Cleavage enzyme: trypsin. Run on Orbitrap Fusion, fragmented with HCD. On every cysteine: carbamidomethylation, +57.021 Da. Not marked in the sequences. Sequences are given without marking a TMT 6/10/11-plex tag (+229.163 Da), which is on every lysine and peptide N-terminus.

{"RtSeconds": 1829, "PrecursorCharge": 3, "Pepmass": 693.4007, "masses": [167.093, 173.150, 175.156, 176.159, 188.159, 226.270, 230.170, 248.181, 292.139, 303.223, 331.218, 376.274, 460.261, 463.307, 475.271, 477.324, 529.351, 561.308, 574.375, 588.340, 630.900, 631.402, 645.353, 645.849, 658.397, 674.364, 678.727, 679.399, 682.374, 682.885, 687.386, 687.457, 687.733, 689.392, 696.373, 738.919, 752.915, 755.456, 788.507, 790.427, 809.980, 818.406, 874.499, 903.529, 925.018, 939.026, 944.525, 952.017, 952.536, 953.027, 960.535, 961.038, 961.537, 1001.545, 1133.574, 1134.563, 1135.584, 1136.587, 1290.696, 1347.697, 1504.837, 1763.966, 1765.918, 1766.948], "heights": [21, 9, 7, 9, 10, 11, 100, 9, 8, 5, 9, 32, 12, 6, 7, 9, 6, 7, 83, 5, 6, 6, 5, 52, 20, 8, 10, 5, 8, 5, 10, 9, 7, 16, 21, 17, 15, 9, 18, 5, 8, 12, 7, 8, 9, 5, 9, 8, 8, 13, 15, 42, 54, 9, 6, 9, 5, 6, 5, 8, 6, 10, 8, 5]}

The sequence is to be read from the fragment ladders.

For the precursor at m/z 693.4007 in charge state 3+, the neutral mass is 2077.180 Da.

y fragments, read from the C-terminus, starting with one water and one proton (19.018):
y1 376.274: +357.256 = K(+229.16)
y2 477.324: +101.050 = T
y3 574.375: +97.051 = P
y4 687.457: +113.082 = L/I
y5 788.507: +101.050 = T
y6 903.529: +115.022 = maybe D
Between the last y ion and the whole peptide (MH+): 1174.66 = a gap, left open

Series: b; read from: N-terminus; start: a proton (1.007):
b1 331.218: +330.211 = T with the terminal +229.16
b2 460.261: +129.043 = E
b3 561.308: +101.047 = T
b5 818.406: +257.098 = a gap that fits A + W, or C(+57.02) + P, or E + Q (order open)
b7 1290.696: +472.290 = a gap that fits D + K(+229.16) (order open)
b9 1504.837: +214.141 = a gap that fits L/I + T (order open)
Subtract the last b ion from the whole peptide (MH+, less water): 555.34 = a gap, left open

b 818.406 plus y 903.529 differs from the neutral mass plus two protons by 357.26 = K(+229.16)

These steps get as far as TET[gap 257.098]K[gap 115.022]TLPTK, leaving the gaps open. Any L could be I.

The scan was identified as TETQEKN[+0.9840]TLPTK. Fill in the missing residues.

257.098 = QE (calculated 257.101)
115.022 = N[+0.9840] (calculated 115.027)
Peptide mass: 2077.188 Da (calculated).

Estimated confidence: 99%
Annotated peaks: 230.170 = tag ion; 574.375 = y3; 645.849 = b7++; 376.274 = y1; 696.373 = b8++; 788.507 = y5; 752.915 = b9++; 460.261 = b2; 818.406 = b5; 687.457 = y4; 331.218 = b1; 477.324 = y2; 903.529 = y6; 809.980 = y10++; 561.308 = b3; 874.499 = y11++; 687.733 = prec-NH3+++; 631.402 = y7++ isotope; 630.900 = y7++; 1504.837 = b9; 588.340 = b6++; 1290.696 = b7; 303.223 = a1